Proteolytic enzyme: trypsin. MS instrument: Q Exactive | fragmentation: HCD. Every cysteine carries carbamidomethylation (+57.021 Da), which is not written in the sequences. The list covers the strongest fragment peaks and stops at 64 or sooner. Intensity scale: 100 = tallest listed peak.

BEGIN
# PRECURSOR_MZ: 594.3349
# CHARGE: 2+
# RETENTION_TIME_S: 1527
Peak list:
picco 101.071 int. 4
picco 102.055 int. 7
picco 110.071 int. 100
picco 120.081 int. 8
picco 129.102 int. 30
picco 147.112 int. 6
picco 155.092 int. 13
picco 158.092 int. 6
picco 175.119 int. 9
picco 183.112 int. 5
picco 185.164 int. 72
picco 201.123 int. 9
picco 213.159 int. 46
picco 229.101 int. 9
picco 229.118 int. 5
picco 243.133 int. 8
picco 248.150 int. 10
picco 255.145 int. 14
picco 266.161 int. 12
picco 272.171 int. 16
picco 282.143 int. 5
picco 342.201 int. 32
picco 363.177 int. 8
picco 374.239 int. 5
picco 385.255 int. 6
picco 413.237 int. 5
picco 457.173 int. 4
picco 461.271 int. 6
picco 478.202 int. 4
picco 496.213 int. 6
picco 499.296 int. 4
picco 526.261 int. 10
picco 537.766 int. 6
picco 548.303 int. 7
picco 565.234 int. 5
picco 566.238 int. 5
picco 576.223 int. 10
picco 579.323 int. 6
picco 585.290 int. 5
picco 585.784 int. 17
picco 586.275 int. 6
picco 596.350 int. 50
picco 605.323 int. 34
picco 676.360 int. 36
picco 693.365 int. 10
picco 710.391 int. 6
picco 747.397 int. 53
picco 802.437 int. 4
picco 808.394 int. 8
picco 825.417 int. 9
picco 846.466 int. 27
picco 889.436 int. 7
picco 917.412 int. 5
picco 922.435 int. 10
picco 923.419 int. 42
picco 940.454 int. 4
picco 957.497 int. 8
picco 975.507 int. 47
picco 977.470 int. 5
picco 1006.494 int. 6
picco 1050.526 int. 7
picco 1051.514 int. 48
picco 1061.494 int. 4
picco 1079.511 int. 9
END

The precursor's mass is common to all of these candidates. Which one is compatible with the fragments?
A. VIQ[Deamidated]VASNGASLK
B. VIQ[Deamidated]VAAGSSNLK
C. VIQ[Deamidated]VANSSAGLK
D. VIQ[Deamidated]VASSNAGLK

Choice B (VIQ[Deamidated]VAAGSSNLK). Matches among the b and y ions: 7 for A, 11 for B, 7 for C and 7 for D.

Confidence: 99%
Fragment matches: a(2) at 185.164 | y(8) at 747.397 | y(10) at 975.507 | b(2) at 213.159 | y(7) at 676.360 | y(6) at 605.323 | b(3) at 342.201 | y(1)-H2O at 129.102 | y(9) at 846.466 | y(10)-H2O at 957.497 | y(5) at 548.303 | y(4) at 461.271 | y(1) at 147.112 | y(3) at 374.239 | int IQ[Deamidated]VA at 413.237